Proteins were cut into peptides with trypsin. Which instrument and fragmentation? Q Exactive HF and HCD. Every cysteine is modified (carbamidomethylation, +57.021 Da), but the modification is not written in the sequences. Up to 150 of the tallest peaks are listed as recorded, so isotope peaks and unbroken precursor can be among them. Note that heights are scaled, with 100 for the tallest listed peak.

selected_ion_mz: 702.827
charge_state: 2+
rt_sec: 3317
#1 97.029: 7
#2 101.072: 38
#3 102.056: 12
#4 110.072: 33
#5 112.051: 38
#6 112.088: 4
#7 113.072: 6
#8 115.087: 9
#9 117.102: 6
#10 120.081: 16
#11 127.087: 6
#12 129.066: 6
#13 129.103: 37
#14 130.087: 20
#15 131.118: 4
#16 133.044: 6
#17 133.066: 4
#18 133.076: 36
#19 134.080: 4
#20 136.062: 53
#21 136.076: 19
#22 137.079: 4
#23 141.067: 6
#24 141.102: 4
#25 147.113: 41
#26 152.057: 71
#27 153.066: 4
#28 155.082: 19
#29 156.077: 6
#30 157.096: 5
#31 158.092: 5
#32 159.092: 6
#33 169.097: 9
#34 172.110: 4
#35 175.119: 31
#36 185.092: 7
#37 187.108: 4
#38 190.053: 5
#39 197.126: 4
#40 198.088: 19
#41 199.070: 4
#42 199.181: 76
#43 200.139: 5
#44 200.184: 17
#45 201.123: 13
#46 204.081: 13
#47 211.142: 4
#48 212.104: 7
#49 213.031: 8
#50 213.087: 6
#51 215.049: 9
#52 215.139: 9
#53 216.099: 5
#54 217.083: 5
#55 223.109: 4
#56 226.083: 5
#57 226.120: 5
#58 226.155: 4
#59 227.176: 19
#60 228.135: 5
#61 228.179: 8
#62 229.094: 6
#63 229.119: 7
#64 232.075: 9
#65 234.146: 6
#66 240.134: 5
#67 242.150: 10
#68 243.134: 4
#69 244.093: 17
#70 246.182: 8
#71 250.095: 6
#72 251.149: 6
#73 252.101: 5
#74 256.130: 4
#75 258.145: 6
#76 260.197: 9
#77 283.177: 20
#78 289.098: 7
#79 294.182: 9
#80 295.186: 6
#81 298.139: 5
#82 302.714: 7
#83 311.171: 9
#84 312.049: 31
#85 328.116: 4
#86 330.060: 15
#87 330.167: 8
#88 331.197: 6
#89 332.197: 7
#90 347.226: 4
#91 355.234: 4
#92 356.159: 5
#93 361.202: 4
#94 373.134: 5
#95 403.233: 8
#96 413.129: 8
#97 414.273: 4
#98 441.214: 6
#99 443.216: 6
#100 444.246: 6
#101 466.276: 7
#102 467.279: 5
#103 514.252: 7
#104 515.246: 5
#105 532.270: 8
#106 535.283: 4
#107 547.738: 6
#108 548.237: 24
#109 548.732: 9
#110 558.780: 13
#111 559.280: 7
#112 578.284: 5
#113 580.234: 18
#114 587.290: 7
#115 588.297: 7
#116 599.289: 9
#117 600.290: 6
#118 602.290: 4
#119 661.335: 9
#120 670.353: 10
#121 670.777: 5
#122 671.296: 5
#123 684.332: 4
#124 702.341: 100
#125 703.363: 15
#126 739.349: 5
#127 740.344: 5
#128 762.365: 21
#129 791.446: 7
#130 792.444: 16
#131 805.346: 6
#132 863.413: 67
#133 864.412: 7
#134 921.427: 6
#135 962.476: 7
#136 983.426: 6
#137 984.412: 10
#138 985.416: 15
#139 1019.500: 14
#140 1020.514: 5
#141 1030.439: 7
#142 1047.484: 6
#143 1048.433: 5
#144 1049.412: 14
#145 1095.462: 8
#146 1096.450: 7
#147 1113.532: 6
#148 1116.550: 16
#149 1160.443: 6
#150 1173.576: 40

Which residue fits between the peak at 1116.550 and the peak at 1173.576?
Observed 57.026, residue mass 57.021, matched to glycine (G).

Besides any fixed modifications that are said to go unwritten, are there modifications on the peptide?
No, none to report.

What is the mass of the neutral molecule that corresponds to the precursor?
1403.639 Da, i.e. (m/z − 1.00728) × 2.

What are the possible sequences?
ACGPGVTTEEIDR (99%)

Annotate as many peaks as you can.
E immonium at 102.056 | R-NH3 immonium at 112.088 | C(cam) immonium at 133.044 | y_1-NH3 at 158.092 | y_1 at 175.119 | a_2 at 204.081 | b_2 at 232.075 | b_3 at 289.098 | y_3 at 403.233 | y_4-NH3 at 515.246 | y_4 at 532.270 | y_10++ at 558.780 | y_10++ isotope at 559.280 | y_11-H2O++ at 578.284 | y_11++ at 587.290 | y_6 at 762.365 | y_7 at 863.413 | y_7 isotope at 864.412 | y_8 at 962.476 | b_10-H2O at 984.412 | y_9 at 1019.500 | y_10 at 1116.550 | y_11 at 1173.576

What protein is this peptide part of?
Methionine aminopeptidase (map-1, Q965Y1, Caenorhabditis elegans), residues 137 to 149.

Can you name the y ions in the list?
y1, y3, y4, y6, y7, y8, y9, y10 and y11.